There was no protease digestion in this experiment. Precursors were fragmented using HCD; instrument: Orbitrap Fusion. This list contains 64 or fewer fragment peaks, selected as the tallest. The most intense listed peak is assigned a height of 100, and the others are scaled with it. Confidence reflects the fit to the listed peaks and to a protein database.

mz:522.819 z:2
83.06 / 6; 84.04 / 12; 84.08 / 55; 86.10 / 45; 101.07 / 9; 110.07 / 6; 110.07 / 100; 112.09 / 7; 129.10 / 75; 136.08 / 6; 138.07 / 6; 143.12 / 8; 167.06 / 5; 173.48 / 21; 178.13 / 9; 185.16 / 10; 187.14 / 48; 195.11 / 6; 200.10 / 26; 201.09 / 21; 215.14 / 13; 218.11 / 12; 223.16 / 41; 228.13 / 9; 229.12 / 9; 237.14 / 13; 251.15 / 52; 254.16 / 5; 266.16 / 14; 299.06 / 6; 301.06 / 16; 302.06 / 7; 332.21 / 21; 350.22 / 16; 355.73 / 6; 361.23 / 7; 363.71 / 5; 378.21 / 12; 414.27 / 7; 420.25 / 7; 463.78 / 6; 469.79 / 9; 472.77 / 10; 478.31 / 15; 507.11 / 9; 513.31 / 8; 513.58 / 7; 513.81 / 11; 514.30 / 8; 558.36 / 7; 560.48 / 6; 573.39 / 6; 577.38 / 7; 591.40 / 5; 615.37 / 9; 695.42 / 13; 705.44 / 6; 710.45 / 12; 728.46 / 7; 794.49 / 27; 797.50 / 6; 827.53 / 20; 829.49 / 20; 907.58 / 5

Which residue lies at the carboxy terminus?
That is alanine (A).

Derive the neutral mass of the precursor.
1043.623 Da, obtained as 2 × (m/z − 1.00728).

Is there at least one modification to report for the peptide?
No, nothing to report.

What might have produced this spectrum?
HLVHKLVQA
Conf.: high, 99%
Close rivals: nothing close

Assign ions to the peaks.
- imm. H, 110.07
- imm. K-NH3, 84.08
- b2, 251.15
- imm. L/I, 86.10
- a2, 223.16
- y7, 794.49
- y2-H2O, 200.10
- b3-H2O, 332.21
- y2-NH3, 201.09
- b7, 827.53
- b3, 350.22
- int. LVHK, 478.31
- int. HK, 266.16
- y6, 695.42
- int. VH, 237.14
- y2, 218.11
- b6-H2O, 710.45
- imm. Q-NH3, 84.04
- prec-H2O++, 513.81
- b8-NH3++, 469.79
- imm. Q, 101.07
- b5, 615.37
- int. VQ, 228.13
- prec-NH3++, 514.30
- y5, 558.36
- b6, 728.46
- b7++, 414.27
- b6-H2O++, 355.73
- y8, 907.58

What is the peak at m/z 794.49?
Ion: y7. m/z: 794.49. Corresponds to the last 7 residues (VHKLVQA), charge 1+.

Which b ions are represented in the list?
b2, b3, b5, b6 and b7.